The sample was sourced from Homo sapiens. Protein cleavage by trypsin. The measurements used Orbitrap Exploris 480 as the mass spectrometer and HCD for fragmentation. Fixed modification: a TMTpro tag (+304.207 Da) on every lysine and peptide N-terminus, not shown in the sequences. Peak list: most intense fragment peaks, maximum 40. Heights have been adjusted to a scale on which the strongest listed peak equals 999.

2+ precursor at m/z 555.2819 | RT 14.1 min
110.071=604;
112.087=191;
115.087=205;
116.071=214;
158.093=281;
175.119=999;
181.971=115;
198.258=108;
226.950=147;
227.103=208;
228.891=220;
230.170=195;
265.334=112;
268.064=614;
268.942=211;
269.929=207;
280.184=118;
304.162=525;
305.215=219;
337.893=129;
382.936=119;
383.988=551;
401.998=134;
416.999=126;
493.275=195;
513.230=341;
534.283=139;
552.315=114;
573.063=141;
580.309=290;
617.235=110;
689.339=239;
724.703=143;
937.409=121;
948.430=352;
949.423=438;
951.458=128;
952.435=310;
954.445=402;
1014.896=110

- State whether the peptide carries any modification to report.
  None to report.

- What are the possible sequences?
  MGSPEER [85%]

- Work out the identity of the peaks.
  * 112.087 = imm R-NH3
* 158.093 = y1-NH3
* 175.119 = y1
* 304.162 = y2
* 305.215 = whole tag
* 493.275 = b2
* 513.230 = y4-NH3
* 552.315 = a3
* 580.309 = b3

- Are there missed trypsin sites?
  There are none.

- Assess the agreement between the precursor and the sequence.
  Calculated m/z 555.2827 implies an error of -1.4 ppm.